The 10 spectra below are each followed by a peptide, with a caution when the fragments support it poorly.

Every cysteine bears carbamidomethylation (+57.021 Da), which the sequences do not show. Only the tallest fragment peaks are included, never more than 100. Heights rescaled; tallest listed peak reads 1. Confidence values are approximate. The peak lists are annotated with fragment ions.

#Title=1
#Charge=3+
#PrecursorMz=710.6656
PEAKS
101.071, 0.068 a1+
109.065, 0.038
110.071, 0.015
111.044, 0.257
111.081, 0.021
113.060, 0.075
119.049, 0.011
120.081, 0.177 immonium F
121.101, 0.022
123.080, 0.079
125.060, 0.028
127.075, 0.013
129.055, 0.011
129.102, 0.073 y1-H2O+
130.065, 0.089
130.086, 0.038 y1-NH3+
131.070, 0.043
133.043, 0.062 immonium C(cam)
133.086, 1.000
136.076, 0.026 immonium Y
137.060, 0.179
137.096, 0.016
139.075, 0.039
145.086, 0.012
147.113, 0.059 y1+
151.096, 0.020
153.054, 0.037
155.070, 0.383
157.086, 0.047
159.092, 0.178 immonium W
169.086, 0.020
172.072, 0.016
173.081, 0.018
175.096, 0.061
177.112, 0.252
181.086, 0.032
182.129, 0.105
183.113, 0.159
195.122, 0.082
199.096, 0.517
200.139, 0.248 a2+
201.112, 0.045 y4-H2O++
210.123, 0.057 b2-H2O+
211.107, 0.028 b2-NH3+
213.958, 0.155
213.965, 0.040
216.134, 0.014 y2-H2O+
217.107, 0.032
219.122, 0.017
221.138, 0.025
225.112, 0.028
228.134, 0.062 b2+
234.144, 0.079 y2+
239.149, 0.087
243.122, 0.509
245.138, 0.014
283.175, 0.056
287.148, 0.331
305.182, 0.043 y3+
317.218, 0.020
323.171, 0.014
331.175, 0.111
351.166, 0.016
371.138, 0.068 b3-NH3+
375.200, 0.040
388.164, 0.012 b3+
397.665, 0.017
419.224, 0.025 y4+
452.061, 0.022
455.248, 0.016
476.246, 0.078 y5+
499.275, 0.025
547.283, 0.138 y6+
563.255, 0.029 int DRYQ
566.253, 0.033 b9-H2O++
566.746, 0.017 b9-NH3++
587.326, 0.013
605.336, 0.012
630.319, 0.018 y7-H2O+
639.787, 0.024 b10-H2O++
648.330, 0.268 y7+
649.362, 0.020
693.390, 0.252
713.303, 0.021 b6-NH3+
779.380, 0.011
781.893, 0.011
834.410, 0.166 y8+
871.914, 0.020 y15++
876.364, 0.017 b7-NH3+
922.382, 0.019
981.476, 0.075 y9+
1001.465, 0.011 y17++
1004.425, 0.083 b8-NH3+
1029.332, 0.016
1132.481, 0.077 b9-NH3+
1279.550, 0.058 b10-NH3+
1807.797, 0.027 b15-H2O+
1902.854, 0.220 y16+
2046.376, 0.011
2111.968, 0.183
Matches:
1. QVCADRYQQFWTAGNASK	high, 99%
Formula: C92H136N28O29S
Organism: Synechocystis sp.
Observed mass: 2128.975 Da

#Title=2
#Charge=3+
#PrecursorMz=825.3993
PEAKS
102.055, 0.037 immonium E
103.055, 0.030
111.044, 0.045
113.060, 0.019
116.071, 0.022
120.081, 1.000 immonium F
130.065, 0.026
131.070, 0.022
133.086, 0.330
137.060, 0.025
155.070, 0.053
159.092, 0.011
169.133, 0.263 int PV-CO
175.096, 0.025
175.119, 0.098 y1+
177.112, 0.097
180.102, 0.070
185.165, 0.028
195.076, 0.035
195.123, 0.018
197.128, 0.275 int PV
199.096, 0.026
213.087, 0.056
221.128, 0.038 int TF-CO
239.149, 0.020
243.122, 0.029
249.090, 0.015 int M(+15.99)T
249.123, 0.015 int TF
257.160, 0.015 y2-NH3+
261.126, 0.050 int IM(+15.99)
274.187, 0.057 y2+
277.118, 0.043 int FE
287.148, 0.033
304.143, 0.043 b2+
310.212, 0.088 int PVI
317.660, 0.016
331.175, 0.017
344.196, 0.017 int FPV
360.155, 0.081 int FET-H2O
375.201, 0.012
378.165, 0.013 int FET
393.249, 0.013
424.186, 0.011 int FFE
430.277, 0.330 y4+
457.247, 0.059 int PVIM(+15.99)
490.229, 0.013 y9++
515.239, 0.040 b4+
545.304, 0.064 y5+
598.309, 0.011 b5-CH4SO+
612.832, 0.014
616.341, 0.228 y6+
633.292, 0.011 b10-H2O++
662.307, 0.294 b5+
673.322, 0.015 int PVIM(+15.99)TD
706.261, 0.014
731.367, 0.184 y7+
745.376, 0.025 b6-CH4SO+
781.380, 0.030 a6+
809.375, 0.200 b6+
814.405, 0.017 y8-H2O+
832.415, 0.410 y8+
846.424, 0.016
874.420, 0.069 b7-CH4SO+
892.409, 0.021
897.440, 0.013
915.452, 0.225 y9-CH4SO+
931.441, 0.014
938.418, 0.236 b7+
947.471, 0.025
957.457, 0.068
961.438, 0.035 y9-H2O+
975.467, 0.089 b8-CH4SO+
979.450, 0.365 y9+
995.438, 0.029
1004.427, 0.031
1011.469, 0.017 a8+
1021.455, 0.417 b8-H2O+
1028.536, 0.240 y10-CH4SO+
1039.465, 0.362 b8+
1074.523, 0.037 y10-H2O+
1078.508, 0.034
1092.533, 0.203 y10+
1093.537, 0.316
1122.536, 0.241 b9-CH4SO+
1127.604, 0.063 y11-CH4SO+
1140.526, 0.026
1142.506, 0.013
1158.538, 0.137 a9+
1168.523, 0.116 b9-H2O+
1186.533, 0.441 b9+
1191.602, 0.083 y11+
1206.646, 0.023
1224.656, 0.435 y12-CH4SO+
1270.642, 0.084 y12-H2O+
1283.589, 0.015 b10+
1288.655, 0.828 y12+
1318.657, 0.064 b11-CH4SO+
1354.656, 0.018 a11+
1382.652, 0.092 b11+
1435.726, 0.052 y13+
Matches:
1. RM(+15.99)PNFFETFPVIM(+15.99)TDADGVVR	high, 99%
Formula: C110H168N28O33S2
Organism: Synechocystis sp.
Observed mass: 2473.176 Da

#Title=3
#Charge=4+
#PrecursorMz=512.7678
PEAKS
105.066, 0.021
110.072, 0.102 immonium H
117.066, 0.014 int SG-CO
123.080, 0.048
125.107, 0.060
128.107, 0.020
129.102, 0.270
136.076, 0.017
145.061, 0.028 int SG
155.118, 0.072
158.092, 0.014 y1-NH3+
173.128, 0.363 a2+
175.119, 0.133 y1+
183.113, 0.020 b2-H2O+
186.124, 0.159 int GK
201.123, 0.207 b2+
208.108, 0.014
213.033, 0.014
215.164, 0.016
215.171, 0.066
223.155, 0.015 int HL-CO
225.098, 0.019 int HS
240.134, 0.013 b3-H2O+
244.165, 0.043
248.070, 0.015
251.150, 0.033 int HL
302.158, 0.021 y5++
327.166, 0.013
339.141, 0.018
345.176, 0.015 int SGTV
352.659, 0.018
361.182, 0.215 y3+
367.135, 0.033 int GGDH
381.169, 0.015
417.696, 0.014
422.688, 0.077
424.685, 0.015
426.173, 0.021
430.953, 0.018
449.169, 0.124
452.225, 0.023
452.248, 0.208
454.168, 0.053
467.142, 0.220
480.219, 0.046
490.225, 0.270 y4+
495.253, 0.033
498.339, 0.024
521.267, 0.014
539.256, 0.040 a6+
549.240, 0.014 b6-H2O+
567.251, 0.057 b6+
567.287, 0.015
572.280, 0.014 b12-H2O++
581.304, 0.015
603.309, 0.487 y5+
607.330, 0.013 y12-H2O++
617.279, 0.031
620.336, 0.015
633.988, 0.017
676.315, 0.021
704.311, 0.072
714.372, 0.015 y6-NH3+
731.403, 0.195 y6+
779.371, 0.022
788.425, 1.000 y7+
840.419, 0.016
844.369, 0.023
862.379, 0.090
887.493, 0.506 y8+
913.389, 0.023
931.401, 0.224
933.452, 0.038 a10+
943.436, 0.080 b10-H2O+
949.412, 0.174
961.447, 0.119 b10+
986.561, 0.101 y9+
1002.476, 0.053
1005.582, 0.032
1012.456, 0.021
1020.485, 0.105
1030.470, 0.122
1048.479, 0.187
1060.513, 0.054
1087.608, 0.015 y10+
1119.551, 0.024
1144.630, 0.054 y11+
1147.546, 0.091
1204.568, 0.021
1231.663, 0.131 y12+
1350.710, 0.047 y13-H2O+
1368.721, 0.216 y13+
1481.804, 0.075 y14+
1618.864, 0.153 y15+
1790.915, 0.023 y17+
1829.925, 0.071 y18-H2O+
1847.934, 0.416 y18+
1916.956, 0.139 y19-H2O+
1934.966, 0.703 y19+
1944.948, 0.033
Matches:
1. LSGGDHLHSGTVVGKLEGER	high, 99%
Formula: C86H142N28O30
Organism: Synechocystis sp.
Observed mass: 2047.042 Da

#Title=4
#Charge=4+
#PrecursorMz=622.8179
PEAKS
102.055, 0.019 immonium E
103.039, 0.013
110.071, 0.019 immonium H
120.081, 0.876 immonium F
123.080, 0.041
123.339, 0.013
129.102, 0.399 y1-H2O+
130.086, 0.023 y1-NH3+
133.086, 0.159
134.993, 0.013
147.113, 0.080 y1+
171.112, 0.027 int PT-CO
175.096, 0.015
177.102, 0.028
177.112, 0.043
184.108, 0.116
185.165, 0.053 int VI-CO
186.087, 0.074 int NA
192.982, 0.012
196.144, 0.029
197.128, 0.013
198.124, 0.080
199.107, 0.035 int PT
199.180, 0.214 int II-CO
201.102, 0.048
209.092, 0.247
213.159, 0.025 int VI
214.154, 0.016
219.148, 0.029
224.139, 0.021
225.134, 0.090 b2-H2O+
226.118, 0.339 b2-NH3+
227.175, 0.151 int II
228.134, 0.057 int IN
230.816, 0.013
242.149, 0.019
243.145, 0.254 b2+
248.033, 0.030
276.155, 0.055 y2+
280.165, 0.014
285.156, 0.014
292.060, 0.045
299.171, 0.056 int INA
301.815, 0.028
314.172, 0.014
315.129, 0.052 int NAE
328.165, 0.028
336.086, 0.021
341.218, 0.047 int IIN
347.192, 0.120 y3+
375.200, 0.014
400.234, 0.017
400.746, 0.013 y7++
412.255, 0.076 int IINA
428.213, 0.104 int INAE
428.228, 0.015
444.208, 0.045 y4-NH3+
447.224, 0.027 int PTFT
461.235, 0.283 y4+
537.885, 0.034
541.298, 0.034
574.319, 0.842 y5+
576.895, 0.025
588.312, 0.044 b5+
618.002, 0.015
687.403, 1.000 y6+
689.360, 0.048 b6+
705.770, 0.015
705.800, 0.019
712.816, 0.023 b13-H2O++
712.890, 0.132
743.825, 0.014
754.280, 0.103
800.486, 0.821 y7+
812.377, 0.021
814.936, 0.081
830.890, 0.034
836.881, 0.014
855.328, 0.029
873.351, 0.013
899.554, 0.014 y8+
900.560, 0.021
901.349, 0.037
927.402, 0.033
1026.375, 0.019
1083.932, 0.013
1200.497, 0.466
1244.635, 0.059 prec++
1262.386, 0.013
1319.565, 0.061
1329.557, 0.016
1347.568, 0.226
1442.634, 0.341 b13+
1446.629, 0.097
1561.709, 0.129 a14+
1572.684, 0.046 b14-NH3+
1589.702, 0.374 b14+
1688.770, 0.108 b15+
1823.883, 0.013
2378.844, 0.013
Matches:
1. NKPTFTPHMDTGDFVIIINAEK	high, 99%
Formula: C112H174N28O34S
Organism: Synechocystis sp.
Observed mass: 2487.242 Da

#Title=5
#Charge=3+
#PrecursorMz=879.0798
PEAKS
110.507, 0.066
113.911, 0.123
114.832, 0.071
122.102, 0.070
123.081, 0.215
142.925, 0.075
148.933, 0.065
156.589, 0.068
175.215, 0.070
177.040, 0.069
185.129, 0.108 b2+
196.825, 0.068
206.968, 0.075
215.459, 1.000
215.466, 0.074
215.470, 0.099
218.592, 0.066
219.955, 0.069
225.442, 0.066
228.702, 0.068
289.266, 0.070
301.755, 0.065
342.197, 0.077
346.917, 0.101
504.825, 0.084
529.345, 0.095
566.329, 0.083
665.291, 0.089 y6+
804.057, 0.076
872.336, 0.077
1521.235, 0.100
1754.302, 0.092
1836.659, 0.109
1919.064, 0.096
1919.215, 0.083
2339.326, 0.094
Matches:
1. AIAQVGAISAGNDEEVGQM(+15.99)IANAM(+15.99)DK	low, 60%
2. another sequence or form	low, 40%
Observed mass: 2634.218 Da

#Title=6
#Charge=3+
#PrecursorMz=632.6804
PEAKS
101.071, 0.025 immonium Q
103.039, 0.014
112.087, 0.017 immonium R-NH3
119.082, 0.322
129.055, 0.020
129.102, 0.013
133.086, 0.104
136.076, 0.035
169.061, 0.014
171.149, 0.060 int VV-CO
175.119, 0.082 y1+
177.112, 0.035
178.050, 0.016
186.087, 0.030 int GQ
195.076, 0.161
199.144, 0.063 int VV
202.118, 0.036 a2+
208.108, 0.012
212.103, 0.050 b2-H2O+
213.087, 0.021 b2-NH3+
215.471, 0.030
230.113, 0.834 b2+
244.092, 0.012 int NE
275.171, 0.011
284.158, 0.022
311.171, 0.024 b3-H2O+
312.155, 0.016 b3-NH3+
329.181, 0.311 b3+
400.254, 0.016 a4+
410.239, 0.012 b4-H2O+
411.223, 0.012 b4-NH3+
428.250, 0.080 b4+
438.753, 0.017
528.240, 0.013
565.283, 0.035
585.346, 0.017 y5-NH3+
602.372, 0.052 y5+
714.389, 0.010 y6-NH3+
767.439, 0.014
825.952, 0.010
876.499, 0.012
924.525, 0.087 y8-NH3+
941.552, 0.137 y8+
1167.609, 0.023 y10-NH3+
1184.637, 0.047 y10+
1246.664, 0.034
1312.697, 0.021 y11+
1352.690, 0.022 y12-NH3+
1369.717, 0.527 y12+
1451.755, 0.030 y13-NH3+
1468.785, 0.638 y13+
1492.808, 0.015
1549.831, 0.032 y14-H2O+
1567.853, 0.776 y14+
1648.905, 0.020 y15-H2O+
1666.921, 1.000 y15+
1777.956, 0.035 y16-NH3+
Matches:
1. TQVVVGQNEPIESALRR	high, 99%
Formula: C80H138N26O27
Organism: Synechocystis sp.
Observed mass: 1895.019 Da

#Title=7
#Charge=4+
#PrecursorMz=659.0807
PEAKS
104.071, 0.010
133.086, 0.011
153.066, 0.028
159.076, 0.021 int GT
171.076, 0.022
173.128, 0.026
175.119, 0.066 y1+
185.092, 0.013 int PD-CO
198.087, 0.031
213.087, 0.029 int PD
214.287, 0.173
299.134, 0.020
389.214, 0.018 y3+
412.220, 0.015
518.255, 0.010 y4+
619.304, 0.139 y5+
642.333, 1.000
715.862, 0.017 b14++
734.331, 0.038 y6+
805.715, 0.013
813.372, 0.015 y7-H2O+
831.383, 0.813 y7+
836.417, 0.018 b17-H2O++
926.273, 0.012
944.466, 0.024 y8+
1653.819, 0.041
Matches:
1. DRGTGKEQSISITGASTLPDTEVDR	fairly high, 90%
Formula: C107H181N33O44
Organism: Synechocystis sp.
Observed mass: 2632.294 Da

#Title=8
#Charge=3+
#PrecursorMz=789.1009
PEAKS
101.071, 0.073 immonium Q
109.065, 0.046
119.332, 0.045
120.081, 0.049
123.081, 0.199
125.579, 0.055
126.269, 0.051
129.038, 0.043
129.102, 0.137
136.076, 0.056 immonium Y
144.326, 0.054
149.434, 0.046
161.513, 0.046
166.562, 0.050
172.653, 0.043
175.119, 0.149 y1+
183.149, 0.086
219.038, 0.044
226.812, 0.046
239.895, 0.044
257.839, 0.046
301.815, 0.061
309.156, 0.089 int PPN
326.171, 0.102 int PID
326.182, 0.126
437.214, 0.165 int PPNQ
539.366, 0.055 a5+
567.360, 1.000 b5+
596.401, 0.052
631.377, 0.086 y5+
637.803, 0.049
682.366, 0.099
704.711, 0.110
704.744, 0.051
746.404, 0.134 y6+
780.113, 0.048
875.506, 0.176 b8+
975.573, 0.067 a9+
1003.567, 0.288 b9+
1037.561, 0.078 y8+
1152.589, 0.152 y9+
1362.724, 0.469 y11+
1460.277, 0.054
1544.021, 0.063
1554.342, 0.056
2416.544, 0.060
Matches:
1. RLSPLPPNQPIDYKDTELLR	fairly high, 90%
Formula: C106H173N29O32
Organism: Synechocystis sp.
Observed mass: 2364.281 Da

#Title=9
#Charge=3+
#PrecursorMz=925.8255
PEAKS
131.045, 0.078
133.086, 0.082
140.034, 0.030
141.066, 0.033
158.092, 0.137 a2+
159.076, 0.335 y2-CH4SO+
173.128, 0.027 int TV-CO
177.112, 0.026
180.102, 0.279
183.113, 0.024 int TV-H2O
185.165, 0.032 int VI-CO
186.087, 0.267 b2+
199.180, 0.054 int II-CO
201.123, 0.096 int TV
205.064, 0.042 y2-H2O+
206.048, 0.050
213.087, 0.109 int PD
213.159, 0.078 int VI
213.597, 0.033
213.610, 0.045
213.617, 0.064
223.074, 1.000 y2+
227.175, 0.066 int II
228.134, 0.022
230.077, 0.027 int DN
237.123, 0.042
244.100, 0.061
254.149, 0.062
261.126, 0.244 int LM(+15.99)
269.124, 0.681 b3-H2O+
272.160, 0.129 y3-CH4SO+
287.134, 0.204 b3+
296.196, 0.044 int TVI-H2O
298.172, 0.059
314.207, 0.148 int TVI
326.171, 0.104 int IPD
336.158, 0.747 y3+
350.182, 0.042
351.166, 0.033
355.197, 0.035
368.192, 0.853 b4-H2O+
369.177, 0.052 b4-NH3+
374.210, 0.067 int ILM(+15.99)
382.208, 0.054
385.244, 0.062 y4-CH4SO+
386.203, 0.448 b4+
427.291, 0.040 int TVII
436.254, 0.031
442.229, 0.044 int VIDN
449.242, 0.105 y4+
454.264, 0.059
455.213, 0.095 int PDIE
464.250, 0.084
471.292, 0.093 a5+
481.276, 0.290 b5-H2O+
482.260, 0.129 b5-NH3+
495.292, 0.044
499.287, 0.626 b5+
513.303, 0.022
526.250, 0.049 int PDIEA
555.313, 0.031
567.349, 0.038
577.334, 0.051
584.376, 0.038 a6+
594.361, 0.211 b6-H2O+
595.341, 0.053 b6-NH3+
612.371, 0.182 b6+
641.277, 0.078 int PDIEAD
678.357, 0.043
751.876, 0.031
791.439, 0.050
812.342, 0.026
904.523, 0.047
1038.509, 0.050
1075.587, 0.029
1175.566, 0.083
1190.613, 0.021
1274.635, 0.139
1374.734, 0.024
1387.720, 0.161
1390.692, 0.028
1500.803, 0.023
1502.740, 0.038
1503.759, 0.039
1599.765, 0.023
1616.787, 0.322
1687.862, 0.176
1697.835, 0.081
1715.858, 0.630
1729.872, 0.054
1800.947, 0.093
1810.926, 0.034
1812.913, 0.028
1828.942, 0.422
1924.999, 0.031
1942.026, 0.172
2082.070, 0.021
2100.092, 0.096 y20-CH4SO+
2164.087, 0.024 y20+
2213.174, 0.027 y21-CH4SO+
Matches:
1. NATVIIPDIEADNGIIHVIDNVILM(+15.99)G	fairly high, 90%
Formula: C122H203N31O40S
Organism: Synechocystis sp.
Observed mass: 2774.455 Da

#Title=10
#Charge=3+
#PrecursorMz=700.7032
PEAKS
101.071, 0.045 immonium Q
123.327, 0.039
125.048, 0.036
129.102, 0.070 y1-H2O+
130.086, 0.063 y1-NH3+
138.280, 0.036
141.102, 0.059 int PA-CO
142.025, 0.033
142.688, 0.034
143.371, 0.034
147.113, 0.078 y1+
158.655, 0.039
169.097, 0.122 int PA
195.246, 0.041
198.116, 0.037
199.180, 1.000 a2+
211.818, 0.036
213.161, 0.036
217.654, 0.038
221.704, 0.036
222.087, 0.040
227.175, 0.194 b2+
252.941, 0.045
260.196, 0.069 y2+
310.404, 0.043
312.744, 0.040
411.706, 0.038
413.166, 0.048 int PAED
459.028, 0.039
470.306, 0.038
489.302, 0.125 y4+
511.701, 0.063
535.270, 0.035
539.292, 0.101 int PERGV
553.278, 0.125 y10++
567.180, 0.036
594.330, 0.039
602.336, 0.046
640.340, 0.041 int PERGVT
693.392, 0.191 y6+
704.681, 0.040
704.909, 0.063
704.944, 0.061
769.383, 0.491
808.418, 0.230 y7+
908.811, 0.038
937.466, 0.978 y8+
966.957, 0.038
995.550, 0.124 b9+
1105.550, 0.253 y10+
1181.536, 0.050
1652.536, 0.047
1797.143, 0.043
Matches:
1. LIPERGVTEPAEDGFTQIK	fairly high, 90%
Formula: C93H150N24O31
Organism: Synechocystis sp.
Observed mass: 2099.088 Da

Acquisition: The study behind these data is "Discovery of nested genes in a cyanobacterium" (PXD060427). Organism: Synechocystis sp. PCC 6803. The study combined ribosome profiling and deep proteomics to identify nested genes in the cyanobacterium Synechocystis sp. PCC 6803. FLAG-tagged proteins, including nested-gene products and their host-gene products, with sfGFP-FLAG as control, were expressed from a rhamnose-inducible plasmid and subjected to anti-FLAG co-immunoprecipitation in triplicate. Cleaved with trypsin. Instrument = Q Exactive HF. These are deconvoluted peaks, so an ion of higher charge, the precursor included, can appear at its 1+ m/z.